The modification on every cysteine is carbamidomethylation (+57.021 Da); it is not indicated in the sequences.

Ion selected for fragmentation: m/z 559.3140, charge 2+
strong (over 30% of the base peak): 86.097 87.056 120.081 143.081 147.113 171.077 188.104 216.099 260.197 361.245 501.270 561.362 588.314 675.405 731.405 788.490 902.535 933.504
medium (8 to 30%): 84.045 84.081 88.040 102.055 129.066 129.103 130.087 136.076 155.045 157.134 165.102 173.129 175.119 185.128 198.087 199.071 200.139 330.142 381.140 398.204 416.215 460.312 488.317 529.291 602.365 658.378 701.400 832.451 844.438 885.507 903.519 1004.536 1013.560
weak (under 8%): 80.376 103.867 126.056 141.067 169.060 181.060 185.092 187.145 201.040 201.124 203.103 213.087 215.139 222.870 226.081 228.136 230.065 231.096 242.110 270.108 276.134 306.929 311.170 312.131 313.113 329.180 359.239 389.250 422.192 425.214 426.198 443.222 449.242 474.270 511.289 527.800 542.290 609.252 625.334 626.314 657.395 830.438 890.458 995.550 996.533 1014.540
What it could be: {"LATTENVTLR": "99%"}
PTMs: none
Share of listed intensity explained: 21%
Taxon: Sordaria macrospora
Precursor neutral mass: 1116.613 Da
Ions assigned: {"immonium E-H2O": 84.045, "immonium L/I": 86.097, "immonium N": 87.056, "immonium E": 102.055, "a2": 157.134, "y1": 175.119, "b2": 185.128, "y3": 389.250, "y4": 488.317, "y5": 602.365, "y6": 731.405, "y7": 832.451, "y8": 933.504, "y9": 1004.536}

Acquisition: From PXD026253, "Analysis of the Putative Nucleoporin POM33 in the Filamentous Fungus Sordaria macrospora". Sample source (organism): Sordaria macrospora. Sample details: material: mycelium; medium: biomalt maize medium (BMM), liquid; time: 3 days growth; extract: anti-TagRFP-T pulldown, in-gel tryptic digest. Protease used: trypsin. Note that the instrument was Q Exactive HF. Fragment m/z values are singly charged equivalents where a charge could be assigned, and as recorded otherwise.